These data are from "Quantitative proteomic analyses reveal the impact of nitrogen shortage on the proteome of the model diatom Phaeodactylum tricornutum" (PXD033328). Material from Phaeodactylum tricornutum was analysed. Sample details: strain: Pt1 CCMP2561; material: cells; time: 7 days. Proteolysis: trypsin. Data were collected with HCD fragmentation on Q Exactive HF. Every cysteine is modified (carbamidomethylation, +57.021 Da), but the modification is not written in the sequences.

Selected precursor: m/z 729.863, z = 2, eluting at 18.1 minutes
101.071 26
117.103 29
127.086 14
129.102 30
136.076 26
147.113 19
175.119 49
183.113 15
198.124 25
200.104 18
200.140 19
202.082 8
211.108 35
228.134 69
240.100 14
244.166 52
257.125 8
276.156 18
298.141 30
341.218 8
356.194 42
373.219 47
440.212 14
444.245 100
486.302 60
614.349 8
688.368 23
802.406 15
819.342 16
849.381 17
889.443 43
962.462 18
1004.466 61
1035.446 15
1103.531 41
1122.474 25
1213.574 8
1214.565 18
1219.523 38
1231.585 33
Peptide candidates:
* VQQVDSNSDLPTR: firm
Modified residues: none
Matched intensity: 52%
Measured neutral mass: 1457.711 Da
Peak assignments:
101.071 26 imm(Q)
117.103 29 ?
127.086 14 ?
129.102 30 ?
136.076 26 ?
147.113 19 ?
175.119 49 y1
183.113 15 ?
198.124 25 ?
200.104 18 ?
200.140 19 a2
202.082 8 SN internal
211.108 35 b2-NH3
228.134 69 b2
240.100 14 ?
244.166 52 ?
257.125 8 QQ internal
276.156 18 ?
298.141 30 ?
341.218 8 ?
356.194 42 b3
373.219 47 y3
440.212 14 ?
444.245 100 ?
486.302 60 y4
614.349 8 ?
688.368 23 y6
802.406 15 y7
819.342 16 ?
849.381 17 ?
889.443 43 y8
962.462 18 ?
1004.466 61 y9
1035.446 15 ?
1103.531 41 y10
1122.474 25 ?
1213.574 8 y11-H2O
1214.565 18 y11-NH3
1219.523 38 ?
1231.585 33 y11